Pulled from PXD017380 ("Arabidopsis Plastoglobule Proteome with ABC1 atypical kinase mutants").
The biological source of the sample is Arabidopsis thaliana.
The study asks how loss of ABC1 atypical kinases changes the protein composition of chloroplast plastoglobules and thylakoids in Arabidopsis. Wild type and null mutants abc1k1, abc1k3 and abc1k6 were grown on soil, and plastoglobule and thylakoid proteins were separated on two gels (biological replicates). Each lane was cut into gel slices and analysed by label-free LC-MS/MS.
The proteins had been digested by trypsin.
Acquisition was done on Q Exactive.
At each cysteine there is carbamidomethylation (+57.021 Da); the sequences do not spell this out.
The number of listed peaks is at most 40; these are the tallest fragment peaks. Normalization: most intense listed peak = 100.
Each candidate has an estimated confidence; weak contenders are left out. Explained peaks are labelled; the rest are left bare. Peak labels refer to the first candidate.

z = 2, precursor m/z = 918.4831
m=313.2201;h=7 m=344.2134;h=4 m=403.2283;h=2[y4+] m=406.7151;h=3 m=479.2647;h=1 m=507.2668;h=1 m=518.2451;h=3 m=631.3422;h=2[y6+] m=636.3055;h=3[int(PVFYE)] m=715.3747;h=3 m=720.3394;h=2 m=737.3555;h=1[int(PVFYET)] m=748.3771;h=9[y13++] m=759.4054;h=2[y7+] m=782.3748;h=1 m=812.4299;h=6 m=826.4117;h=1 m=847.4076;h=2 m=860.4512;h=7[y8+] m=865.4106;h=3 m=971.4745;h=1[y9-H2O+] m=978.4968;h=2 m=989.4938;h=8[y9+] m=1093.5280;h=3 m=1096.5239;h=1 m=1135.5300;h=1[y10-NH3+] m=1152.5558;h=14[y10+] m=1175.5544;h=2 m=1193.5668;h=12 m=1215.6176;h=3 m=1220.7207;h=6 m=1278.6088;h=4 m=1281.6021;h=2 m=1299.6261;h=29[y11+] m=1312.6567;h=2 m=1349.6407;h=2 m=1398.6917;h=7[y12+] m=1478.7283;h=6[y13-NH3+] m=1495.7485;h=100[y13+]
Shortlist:
* GIGIPVFYETQIDNAAK, probability 99%
Modified residues: none | Molecular formula: C84H130N20O26 | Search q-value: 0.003 | Cleavage: one end was not made by the enzyme | Order not fixed by the main ion series: G1-I4, I12-D13, N14-K17